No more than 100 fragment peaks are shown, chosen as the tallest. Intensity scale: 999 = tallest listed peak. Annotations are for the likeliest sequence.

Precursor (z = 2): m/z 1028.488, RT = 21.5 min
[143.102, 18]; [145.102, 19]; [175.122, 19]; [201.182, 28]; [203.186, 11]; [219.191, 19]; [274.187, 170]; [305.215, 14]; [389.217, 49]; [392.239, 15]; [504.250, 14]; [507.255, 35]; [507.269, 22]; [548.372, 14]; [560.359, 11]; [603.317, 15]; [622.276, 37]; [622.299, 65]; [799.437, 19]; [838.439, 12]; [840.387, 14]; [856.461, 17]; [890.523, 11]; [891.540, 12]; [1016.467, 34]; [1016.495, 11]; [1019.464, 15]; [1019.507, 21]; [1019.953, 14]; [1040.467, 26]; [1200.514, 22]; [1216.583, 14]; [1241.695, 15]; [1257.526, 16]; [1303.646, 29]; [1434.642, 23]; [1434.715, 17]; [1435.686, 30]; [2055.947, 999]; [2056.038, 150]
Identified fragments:
175.122 → y1+
274.187 → y2+
389.217 → y3+
504.250 → y4+
603.317 → y5+
799.437 → y7+
856.461 → y8+
1016.495 → y9+
1216.583 → y11+
1303.646 → y12+
392.239 → b1+
507.269 → b2+
622.299 → b3+
840.387 → b5+
1040.467 → b7+
1200.514 → b8+
1257.526 → b9+
838.439 → y8-H2O+
1435.686 → b11-H2O+
1019.464 → p-H2O++
1019.953 → p-NH3++
305.215 → whole tag
Top candidate: (itraq8)-SDDMSSLC(cam)GPVVDDVR
Probability: 99%
PTMs: an iTRAQ 8-plex tag on the N-terminus and carbamidomethylation on C8
Calculated monoisotopic mass: 2054.9556 Da
Matched intensity: 30%
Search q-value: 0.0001
Observed mass: 2054.961 Da
Order not fixed by the main ion series: S6-L7, P10-V11

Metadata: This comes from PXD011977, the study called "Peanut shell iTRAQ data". Organism(s): Arachis hypogaea. Conditions of this sample: run type: fraction series; material: shell; extract: high-pH reversed-phase peptide fraction; itraq channels: mixed treatment conditions. Proteolysis was carried out with trypsin. Spectra were acquired on TripleTOF 5600.